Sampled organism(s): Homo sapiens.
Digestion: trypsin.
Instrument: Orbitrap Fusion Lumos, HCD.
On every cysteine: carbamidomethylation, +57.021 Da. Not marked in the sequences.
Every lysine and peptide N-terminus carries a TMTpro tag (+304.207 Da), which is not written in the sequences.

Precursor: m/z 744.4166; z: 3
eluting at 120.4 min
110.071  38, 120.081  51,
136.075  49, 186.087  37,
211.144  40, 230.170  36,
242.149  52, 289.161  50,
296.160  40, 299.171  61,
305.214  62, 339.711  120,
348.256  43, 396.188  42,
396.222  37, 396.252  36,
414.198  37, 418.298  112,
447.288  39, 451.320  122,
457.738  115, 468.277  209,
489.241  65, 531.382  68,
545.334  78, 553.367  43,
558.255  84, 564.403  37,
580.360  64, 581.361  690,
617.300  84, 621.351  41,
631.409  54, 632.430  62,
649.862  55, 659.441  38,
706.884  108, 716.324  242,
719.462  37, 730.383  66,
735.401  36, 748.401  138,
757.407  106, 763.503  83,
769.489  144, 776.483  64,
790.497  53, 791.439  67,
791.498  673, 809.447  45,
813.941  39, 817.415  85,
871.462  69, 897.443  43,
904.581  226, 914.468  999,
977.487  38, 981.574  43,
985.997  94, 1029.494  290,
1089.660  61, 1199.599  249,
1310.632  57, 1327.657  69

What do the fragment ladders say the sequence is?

The neutral mass calculated from the precursor m/z 744.4166 and charge 3+ is 2230.228 Da.

y ladder (C-terminus first), start = water + proton (19.018):
y2 289.161: +270.143 = maybe N + R; order not shown
y4 489.241: +200.080 = maybe A + E; order not shown
y5 617.300: +128.059 = Q
y6 730.383: +113.083 = L/I
y7 817.415: +87.032 = S
y8 914.468: +97.053 = P
y9 1029.494: +115.026 = D
y11 1199.599: +170.105 = maybe A + V, or G + L/I; order not shown
y12 1327.657: +128.058 = Q
What remains between the final y ion and the whole peptide (MH+)? 903.58 = a gap (residues unknown)

b-ion ladder, read starting at the N-terminus, from a single proton (1.007):
b1 468.277: +467.270 = Y with the terminal +304.21
b2 581.361: +113.084 = L/I
b4 791.498: +210.137 = maybe L/I + P; order not shown
b5 904.581: +113.083 = L/I
b7 1089.660: +185.079 = maybe A + N, or G + Q; order not shown

The complement of y 1199.599 lies 57.02 from b 1089.660: G
The complement of y 1029.494 lies 113.09 from b 1089.660: L/I

Sequence with mass gaps: YL{210.137}LQGLDPSLQ{200.080}{270.143}. Any L could be I.

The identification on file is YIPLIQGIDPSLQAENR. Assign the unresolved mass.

- PL: calculated 210.137, observed 210.137
- AE: calculated 200.080, observed 200.080
- NR: calculated 270.144, observed 270.143
The peptide's calculated mass is 2230.228 Da.

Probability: 0.99
Fragment matches: 136.075 = imm(Y), 186.087 = internal QG, 211.144 = internal IP, 242.149 = internal IQ, 289.161 = y2+, 299.171 = internal IQG, 305.214 = tag ion, 414.198 = internal QGID, 457.738 = y8++, 468.277 = b1+, 489.241 = y4+, 553.367 = a2+, 581.361 = b2+, 617.300 = y5+, 730.383 = y6+, 763.503 = a4+, 791.498 = b4+, 817.415 = y7+, 897.443 = y8-NH3+, 904.581 = b5+, 914.468 = y8+, 1029.494 = y9+, 1089.660 = b7+, 1199.599 = y11+, 1310.632 = y12-NH3+, 1327.657 = y12+